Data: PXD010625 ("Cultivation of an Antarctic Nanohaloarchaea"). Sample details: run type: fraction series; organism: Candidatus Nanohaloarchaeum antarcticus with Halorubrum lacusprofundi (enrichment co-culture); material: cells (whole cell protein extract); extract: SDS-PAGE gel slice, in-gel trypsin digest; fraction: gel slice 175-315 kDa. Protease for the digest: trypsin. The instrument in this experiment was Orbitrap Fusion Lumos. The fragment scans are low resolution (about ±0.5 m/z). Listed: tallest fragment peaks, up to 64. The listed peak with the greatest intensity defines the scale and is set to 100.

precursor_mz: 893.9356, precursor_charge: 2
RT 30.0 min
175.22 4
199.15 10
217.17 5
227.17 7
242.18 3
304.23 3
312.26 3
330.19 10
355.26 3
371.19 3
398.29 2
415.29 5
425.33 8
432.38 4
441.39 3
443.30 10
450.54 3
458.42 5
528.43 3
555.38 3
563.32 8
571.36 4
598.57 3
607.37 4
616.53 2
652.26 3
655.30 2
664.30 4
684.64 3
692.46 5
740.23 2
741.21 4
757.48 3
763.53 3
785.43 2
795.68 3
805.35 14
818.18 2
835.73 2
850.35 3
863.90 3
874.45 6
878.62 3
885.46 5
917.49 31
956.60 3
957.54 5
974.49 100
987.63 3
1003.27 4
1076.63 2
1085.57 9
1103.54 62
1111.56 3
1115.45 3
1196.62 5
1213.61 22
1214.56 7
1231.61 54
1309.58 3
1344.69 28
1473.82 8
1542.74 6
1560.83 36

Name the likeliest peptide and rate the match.
LISELQEGPQEMQER
Reliability: confident, 99%

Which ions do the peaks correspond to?
175.22 y1 | 199.15 a2 | 227.17 b2 | 304.23 y2 | 425.33 b4-18 | 432.38 y3 | 443.30 b4 | 528.43 a5 | 563.32 y4 | 616.53 y10^2 | 692.46 y5 | 917.49 y7 | 956.60 y8-18 | 957.54 y8-17 | 974.49 y8 | 1085.57 y9-18 | 1103.54 y9 | 1213.61 y10-18 | 1231.61 y10 | 1344.69 y11 | 1473.82 y12 | 1542.74 y13-18 | 1560.83 y13

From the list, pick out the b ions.
b2 and b4.

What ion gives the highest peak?
m/z 974.49 is labelled y8, which refers to the last 8 residues (GPQEMQER), charge 1+.

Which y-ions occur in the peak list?
y1, y2, y3, y4, y5, y7, y8, y9, y10, y11, y12 and y13.

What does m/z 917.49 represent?
m/z 917.49 is labelled y7, which refers to the last 7 residues (PQEMQER), charge 1+.